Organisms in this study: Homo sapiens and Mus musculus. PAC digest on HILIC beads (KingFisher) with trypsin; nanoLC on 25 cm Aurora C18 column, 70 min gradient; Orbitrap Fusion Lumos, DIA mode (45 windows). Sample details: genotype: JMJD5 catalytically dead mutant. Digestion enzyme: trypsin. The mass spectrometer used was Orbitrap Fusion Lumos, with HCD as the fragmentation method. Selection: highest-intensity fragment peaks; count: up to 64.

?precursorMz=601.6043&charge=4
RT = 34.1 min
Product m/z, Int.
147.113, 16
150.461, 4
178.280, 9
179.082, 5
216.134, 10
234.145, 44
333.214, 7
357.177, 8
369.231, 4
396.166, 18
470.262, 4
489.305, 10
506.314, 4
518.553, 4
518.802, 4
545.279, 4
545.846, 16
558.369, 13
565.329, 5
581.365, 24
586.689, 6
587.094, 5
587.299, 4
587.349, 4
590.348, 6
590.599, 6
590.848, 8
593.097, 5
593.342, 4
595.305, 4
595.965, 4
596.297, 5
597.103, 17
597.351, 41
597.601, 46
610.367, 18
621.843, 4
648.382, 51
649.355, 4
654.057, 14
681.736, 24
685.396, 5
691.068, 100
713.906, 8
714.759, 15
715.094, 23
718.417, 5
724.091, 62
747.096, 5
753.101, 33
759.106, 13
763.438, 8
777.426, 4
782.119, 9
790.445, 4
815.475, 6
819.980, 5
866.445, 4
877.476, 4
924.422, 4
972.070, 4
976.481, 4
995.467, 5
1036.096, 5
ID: RGRAPQVLVLAPTRELANQVSK
Certainty: 99%
PTMs: none
Molecular formula: C104H183N35O30
Theoretical neutral mass: 2402.3870 Da
Bonds covered: 11 of 21
Order not shown by the fragments: R1-V7, P12-L16
Labelled peaks: 147.113 is y1, 234.145 is y2, 333.214 is y3, 621.843 is y11++, 713.906 is y13++, 763.438 is y14++, 819.980 is y15++, 489.305 is b9++, 545.846 is b10++, 581.365 is b11++, 586.689 is b16+++, 610.367 is b17+++, 972.070 is b18++, 648.382 is b18+++, 1036.096 is b19++, 691.068 is b19+++, 724.091 is b20+++, 753.101 is b21+++, 216.134 is y2-H2O, 649.355 is b6-NH3, 597.103 is precursor-H2O++++, 597.351 is precursor-NH3++++, 597.601 is precursor-NH3++++ isotope